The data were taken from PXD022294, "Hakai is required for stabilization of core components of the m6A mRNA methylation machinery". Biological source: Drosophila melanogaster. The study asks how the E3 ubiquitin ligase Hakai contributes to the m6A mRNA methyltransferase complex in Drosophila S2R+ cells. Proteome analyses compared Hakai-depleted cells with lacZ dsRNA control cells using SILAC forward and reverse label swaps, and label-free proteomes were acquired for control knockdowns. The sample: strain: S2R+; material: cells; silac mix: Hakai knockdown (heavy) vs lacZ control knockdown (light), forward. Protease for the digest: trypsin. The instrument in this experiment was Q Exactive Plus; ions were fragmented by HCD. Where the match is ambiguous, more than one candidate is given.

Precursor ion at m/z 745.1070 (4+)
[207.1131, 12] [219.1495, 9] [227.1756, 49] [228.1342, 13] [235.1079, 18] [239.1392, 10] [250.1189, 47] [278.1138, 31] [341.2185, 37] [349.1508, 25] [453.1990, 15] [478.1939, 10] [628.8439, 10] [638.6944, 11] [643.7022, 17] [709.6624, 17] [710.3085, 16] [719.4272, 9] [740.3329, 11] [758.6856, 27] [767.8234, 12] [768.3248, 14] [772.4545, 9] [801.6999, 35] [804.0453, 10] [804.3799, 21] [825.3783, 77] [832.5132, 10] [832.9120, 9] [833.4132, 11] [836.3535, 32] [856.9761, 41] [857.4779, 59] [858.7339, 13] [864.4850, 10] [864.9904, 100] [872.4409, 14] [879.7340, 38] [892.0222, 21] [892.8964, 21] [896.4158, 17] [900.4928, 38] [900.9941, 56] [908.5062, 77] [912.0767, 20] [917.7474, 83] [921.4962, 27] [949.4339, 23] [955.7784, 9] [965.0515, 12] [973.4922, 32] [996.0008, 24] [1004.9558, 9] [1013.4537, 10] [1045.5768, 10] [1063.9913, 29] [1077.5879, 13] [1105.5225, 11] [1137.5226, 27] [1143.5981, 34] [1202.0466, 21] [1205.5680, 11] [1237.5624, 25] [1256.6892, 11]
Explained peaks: 740.3329: y6 | 710.3085: y11++ | 767.8234: y12++ +D | 836.3535: y13++ +H | 892.8964: y14++ +L | 949.4339: y15++ +L | 1063.9913: y17++ +TQ | 709.6624: y17+++ | 1137.5226: y18++ +F | 758.6856: y18+++ | 1202.0466: y19++ +E | 801.6999: y19+++ | 1237.5624: y20++ +A | 825.3783: y20+++ | 879.7340: y21+++ +Y | 917.7474: y22+++ +N | 227.1756: b2 +LI | 341.2185: b3 +N | 1004.9558: y16-NH3++ | 1105.5225: y18-CH4SO++ | 1205.5680: y20-CH4SO++ | 833.4132: b7-H2O | 349.1508: int(NYA) | 478.1939: int(NYAE) | 768.3248: y12++ M+1
Rank 1: LINYAEFTQLLHDFHEEHAM[Oxidation]EAFR
Confidence: near certain
Modified residues: oxidation on M20
Molecular formula: C135H193N35O40S
Matched intensity: 43%
Residues whose order the peaks leave open: T8-Q9, F14-H18, A19-R24